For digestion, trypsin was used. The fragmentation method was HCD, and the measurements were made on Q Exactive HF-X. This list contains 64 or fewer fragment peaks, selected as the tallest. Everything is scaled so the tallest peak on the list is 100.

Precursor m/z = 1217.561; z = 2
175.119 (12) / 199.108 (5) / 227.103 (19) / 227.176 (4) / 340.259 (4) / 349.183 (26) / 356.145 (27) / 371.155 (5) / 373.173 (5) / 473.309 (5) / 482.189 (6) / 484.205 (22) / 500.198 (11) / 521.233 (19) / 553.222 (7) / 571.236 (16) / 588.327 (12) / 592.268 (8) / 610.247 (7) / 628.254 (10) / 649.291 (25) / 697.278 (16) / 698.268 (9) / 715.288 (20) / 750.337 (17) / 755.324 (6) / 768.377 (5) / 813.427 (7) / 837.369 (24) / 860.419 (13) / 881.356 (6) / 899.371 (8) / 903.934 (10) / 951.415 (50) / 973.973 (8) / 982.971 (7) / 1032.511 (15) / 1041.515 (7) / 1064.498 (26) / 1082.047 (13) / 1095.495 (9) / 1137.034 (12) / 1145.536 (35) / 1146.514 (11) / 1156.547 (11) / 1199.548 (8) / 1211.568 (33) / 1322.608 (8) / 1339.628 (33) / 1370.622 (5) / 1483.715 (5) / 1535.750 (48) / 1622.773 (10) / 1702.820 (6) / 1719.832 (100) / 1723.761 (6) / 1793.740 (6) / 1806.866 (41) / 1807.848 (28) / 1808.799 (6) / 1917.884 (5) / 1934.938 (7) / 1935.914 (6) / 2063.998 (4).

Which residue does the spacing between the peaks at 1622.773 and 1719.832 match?
Observed 97.059, residue mass 97.053, matched to proline (P).

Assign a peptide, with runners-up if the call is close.
GSPEEQSPSPVQFINSTGAGDSSR
Conf.: 0.99

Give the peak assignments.
y1 175.119 | PE-CO internal 199.108 | PE internal 227.103 | y3 349.183 | PEE internal 356.145 | b4 371.155 | b5-H2O 482.189 | PEEQ internal 484.205 | b5 500.198 | y5 521.233 | PEEQS internal 571.236 | y6 592.268 | b6-H2O 610.247 | b6 628.254 | y7 649.291 | b7-H2O 697.278 | b7-NH3 698.268 | b7 715.288 | y8 750.337 | y15++ 768.377 | y9 837.369 | y17++ 860.419 | b9-H2O 881.356 | b9 899.371 | y18++ 903.934 | y10 951.415 | y11 1064.498 | b11 1095.495 | y22++ 1145.536 | y12 1211.568 | y13-NH3 1322.608 | y13 1339.628 | b13 1370.622 | b14 1483.715 | y15 1535.750 | y16 1622.773 | y17-NH3 1702.820 | y17 1719.832 | y18 1806.866 | y19-NH3 1917.884 | y19 1934.938

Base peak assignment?
The peak at m/z 1719.832 comes from y17, that is, the last 17 residues (PSPVQFINSTGAGDSSR), charge 1+.